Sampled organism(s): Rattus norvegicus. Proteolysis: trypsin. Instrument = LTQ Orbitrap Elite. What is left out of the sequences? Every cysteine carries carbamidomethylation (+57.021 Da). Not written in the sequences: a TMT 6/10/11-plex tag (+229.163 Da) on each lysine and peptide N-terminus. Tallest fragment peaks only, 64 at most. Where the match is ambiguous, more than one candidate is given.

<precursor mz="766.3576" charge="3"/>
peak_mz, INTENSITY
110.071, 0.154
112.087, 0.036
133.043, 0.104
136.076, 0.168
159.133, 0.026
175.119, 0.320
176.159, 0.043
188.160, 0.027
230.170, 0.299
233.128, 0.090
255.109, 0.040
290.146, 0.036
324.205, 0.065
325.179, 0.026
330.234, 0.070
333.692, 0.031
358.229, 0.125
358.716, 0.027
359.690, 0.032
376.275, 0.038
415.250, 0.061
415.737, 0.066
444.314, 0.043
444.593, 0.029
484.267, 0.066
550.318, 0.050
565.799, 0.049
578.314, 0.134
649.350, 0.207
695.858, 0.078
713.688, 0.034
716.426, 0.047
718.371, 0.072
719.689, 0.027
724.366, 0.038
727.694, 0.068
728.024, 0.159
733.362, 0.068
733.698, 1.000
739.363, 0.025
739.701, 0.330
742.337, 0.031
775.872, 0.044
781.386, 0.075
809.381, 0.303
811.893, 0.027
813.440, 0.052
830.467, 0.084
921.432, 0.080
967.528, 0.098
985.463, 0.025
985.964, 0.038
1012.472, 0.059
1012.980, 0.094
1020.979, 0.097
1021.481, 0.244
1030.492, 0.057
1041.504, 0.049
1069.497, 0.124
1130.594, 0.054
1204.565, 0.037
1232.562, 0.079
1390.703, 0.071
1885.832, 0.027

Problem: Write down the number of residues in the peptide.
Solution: It has 14 residues.

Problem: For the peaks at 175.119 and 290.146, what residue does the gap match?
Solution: That is a gap of 115.027, so it matches aspartate (D) (residue mass 115.027).

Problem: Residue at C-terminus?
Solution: Arginine, symbol R.

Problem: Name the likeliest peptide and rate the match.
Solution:
1. QGYACPYYHNS[Phospho]KDR (prob. 99%)

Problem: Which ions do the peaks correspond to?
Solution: y1 at 175.119; y2 at 290.146; y3++ at 324.205; b1 at 358.229; b2 at 415.250; b3 at 578.314; b4 at 649.350; b5 at 809.381; b7 at 1069.497; b8 at 1232.562; b10++ at 742.337; y4-H3PO4 at 716.426; y4-H3PO4++ at 358.716; y5-H3PO4 at 830.467; y5-H3PO4++ at 415.737; y6-H3PO4 at 967.528; y6-H3PO4++ at 484.267; y7-H3PO4 at 1130.594; y7-H3PO4++ at 565.799; y9-H3PO4 at 1390.703; y9-H3PO4++ at 695.858; y10-H3PO4++ at 775.872; y13-H3PO4++ at 921.432; b13-H3PO4++ at 1012.980; a1 at 330.234; a3 at 550.318; a5 at 781.386; a7 at 1041.504; a8 at 1204.565; parent-H3PO4+++ at 733.698; imm(H) at 110.071; imm(R-NH3) at 112.087; imm(C(cam)) at 133.043; imm(Y) at 136.076; whole tag at 230.170

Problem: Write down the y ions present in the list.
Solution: y1, y2 and y3.

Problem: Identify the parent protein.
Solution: Unk zinc finger (Unk, D3ZV40), residues 318 to 331.

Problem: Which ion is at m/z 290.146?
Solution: The peak at m/z 290.146 belongs to y2, i.e. the last 2 residues (DR), charge 1+.

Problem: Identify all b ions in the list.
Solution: b1, b2, b3, b4, b5, b7, b8 and b10.